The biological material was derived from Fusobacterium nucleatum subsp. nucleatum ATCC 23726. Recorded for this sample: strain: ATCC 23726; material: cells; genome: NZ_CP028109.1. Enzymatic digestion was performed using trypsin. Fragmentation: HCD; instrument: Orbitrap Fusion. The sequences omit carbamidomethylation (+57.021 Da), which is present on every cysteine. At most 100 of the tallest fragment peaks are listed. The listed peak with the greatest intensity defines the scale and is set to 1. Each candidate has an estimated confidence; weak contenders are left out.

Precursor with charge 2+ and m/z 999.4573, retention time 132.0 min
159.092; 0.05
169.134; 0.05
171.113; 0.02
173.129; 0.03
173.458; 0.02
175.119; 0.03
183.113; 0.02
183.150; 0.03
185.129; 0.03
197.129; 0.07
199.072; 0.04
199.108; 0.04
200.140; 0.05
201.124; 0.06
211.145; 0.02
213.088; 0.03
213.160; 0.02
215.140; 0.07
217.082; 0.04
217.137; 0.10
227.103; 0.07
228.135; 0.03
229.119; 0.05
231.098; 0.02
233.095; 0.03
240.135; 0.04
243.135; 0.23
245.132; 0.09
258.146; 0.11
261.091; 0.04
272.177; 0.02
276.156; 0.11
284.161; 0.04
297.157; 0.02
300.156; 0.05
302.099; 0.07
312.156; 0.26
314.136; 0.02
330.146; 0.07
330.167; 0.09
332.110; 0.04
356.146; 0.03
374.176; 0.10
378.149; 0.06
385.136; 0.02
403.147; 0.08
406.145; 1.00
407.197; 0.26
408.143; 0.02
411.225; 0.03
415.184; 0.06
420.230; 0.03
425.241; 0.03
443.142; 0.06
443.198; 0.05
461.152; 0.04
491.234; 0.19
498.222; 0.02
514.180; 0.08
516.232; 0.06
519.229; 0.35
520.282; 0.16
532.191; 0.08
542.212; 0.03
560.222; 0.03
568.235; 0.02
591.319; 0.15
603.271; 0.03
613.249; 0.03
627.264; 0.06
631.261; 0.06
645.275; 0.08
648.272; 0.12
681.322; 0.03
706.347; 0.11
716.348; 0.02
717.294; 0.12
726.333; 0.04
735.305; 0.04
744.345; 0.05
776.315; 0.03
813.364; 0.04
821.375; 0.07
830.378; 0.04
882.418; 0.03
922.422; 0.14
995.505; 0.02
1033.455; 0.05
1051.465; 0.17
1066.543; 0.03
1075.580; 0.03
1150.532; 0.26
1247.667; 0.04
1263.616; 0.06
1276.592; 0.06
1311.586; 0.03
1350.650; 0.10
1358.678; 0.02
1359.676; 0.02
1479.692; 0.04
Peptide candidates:
#1 (-17.03)-QYMLESIVETDDALMEK, 99%
Modified residues: cyclisation to pyroglutamate on the N-terminus | Formula: C86H136N18O32S2 | Theoretical neutral mass: 1996.9009 Da | Precursor mass error: -0.4 ppm | Intensity explained: 72% | Backbone bonds with an ion: 13 of 16
Peak identities:
- 276.156: y2+
- 407.197: y3+
- 520.282: y4+
- 591.319: y5+
- 706.347: y6+
- 821.375: y7+
- 922.422: y8+
- 1051.465: y9+
- 1150.532: y10+
- 1263.616: y11+
- 1350.650: y12+
- 1479.692: y13+
- 406.145: b3+
- 519.229: b4+
- 648.272: b5+
- 735.305: b6+
- 258.146: y2-H2O+
- 1033.455: y9-H2O+
- 717.294: b6-H2O+
- 830.378: b7-H2O+
- 378.149: a3+
- 491.234: a4+
- 173.129: int. SI-CO
- 183.113: int. SI-H2O
- 185.129: int. AL
- 199.072: int. ES-H2O
- 201.124: int. SI
- 213.088: int. ET-H2O
- 213.160: int. IV
- 215.140: int. LE-CO
- 217.082: int. ES
- 217.137: int. ML-CO
- 229.119: int. VE
- 231.098: int. ET
- 233.095: int. ME-CO
- 243.135: int. LE
- 245.132: int. ML
- 261.091: int. ME
- 300.156: int. DAL
- 302.099: int. DDA
- 312.156: int. LES-H2O
- 330.167: int. LES
- 332.110: int. TDD
- 374.176: int. MLE
- 403.147: int. TDDA
- 415.184: int. DDAL
- 461.152: int. ETDD